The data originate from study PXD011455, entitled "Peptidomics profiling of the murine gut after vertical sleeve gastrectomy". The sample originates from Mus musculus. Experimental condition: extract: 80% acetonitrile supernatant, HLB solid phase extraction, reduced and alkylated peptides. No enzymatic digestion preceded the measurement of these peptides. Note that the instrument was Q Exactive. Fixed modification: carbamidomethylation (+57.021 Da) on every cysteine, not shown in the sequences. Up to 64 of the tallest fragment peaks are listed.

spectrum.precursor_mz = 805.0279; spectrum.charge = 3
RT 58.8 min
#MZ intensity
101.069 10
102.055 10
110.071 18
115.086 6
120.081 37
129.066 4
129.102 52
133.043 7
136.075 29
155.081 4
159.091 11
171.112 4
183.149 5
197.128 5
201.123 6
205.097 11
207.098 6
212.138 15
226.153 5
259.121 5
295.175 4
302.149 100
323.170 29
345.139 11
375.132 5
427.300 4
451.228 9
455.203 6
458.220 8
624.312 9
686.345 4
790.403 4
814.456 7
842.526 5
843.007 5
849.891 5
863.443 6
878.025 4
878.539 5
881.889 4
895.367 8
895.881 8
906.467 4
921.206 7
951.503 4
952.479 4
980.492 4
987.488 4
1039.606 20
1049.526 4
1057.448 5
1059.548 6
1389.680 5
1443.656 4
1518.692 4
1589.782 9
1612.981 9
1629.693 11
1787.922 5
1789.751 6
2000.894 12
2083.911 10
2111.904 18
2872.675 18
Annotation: 205.097 [y1 +W]; 302.149 [y2 +P]; 624.312 [y5 +PPQ]; 1049.526 [b9]; 1629.693 [b13]; 1789.751 [b14 +C]; 895.367 [b14^2]; 2111.904 [b17 +PPQ]; 2083.911 [a17]; 323.170 [internal PPQ]; 101.069 [imm. Q]; 102.055 [imm. E]; 133.043 [imm. C(cam)]; 136.075 [imm. Y]; 159.091 [imm. W]
Putative peptide: WPGPCRPVVCYEQCPPQPW (confidence 60%)
Observed mass: 2412.062 Da